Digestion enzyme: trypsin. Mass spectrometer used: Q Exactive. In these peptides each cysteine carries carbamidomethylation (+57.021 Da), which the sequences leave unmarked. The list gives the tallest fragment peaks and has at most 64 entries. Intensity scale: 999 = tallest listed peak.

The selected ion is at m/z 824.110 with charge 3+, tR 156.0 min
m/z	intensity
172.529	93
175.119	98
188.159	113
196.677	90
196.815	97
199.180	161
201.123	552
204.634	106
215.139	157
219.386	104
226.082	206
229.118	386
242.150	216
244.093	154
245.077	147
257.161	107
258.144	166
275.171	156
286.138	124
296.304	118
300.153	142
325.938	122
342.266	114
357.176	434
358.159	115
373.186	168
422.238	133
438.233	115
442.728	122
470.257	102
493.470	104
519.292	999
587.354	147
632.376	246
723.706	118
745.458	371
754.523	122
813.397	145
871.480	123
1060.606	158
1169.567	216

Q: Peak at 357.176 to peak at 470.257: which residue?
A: The residue mass of leucine or isoleucine (L/I) is 113.084, which matches the gap of 113.081.

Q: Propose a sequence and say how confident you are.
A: DIAGLDEVINELQDTVILPFQK - 99%

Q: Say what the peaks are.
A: a2 201.123, NE-18 internal 226.082, b2 229.118, LQ internal 242.150, NE internal 244.093, DE internal 245.077, y2-18 257.161, y2-17 258.144, y2 275.171, GLD internal 286.138, b3 300.153, b4 357.176, LDE internal 358.159, PFQ internal 373.186, y3 422.238, b5 470.257, y4 519.292, y5 632.376, y6 745.458, b8 813.397, y9 1060.606, b11 1169.567

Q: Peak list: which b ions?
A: b2, b3, b4, b5, b8 and b11.

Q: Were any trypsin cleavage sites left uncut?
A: Zero missed sites.

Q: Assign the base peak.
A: That peak, m/z 519.292, is y4: the last 4 residues (PFQK), charge 1+.